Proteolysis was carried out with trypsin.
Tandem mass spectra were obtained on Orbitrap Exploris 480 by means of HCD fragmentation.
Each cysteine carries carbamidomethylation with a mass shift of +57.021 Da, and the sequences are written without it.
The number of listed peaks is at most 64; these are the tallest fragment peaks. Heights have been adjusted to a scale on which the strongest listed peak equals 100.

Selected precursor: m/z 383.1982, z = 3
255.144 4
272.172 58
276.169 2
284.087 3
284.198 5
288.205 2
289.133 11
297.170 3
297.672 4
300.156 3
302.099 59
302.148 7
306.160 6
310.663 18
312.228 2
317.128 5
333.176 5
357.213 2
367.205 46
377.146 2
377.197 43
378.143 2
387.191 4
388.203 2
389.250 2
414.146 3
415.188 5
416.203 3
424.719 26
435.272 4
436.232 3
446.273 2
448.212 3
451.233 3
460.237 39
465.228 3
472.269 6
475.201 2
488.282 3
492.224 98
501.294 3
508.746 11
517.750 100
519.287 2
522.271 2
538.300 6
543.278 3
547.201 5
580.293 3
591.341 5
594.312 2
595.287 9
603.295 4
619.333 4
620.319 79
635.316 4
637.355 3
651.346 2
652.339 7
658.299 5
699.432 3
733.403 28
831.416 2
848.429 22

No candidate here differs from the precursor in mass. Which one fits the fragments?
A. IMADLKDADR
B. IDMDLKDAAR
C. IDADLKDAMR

The answer is IDADLKDAMR, option C.

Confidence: 0.99
Assignments: 289.13 [y2-NH3], 300.16 [b3], 302.10 [int DAD], 302.15 [y5-NH3^2], 306.16 [y2], 310.66 [y5^2], 357.21 [int DLK], 367.21 [y6^2], 377.20 [y3], 416.20 [y7-NH3^2], 424.72 [y7^2], 451.23 [y8-H2O^2], 460.24 [y8^2], 475.20 [y4-NH3], 492.22 [y4], 508.75 [y9-H2O^2], 517.75 [y9^2], 603.30 [y5-NH3], 620.32 [y5], 733.40 [y6], 848.43 [y7]